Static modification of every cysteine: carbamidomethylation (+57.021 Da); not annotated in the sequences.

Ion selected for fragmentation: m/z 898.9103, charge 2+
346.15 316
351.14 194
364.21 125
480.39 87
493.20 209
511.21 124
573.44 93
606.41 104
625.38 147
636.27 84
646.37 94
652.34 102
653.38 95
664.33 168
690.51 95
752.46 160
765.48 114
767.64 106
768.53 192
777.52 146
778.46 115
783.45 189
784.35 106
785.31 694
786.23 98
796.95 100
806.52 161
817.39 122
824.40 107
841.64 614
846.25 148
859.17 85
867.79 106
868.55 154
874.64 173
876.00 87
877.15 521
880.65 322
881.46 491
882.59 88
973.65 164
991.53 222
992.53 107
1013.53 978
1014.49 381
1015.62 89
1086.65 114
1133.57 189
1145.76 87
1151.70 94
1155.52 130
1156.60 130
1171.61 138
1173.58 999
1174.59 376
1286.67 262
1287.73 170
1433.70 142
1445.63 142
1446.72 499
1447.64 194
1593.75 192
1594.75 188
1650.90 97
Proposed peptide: DFTFICPTEIAEFGK and a sodium ion in place of a proton (+21.982 Da), position not fixed by the fragments (probable)
Fragment matches: y3 351.14; y4 480.39; y6 664.33; y9 1013.53; y10 1173.58; y11 1286.67; y12 1433.70; y14++ 841.64; b3 364.21; b4 511.21; b6 784.35; b7 881.46; b9 1133.57; b12 1446.72; b13 1593.75; b14 1650.90; y6-H2O 646.37; y10-H2O 1155.52; b3-H2O 346.15; b4-H2O 493.20; b5-H2O 606.41; b7 iso1 882.59; y9 iso1 1014.49; y10 iso1 1174.59; y11 iso1 1287.73; b12 iso1 1447.64; b13 iso1 1594.75

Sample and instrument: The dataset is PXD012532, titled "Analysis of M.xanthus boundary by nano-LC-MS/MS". Material from Myxococcus xanthus DK 1622 was analysed. The enzyme used for digestion was trypsin. Instrument: LTQ Orbitrap Velos; fragmentation: CID. Fragment tolerance: 0.5 m/z.